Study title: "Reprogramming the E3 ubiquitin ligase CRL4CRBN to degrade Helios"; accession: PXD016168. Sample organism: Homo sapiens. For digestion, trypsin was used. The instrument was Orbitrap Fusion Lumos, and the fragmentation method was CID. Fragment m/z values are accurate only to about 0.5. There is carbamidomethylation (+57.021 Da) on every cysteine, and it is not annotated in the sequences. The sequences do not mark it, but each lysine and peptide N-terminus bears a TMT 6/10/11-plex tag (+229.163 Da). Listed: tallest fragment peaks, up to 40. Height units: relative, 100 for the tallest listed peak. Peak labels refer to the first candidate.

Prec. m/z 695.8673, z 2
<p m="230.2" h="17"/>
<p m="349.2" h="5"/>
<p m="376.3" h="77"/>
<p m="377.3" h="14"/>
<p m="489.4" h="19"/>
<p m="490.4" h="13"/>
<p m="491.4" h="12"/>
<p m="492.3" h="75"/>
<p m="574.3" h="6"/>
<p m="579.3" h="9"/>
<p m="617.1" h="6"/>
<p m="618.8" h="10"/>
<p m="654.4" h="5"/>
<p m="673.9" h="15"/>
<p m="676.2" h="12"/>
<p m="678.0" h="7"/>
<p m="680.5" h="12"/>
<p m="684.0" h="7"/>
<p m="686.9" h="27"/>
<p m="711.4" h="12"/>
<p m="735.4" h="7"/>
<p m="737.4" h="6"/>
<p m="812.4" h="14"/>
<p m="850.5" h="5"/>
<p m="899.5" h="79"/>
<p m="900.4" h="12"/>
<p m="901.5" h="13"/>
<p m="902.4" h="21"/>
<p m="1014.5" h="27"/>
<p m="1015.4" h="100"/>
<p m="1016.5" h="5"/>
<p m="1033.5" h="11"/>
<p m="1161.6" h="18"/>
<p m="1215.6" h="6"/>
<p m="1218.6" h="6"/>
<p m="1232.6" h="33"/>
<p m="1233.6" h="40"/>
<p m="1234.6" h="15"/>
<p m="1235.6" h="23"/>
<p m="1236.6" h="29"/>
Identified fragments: 1015.4 is b7, 899.5 is y6, 376.3 is y1, 492.3 is b2, 1014.5 is y7, 686.9 is prec-H2O²⁺, 377.3 is b1, 812.4 is y5, 680.5 is b4, 711.4 is y4, 579.3 is b3, 737.4 is b5, 654.4 is y3, 349.2 is a1, 1016.5 is b7+i
First choice: FDSTGYDK, probability 99%
Mods: only the fixed ones
Molecular formula: C57[13C]8H97N11[15N]2O20
Monoisotopic mass: 1389.7182 Da
Intensity explained: 56%
Protein: Katanin p60 ATPase-containing subunit A1 (KATNA1, O75449)
Position in protein: 182-189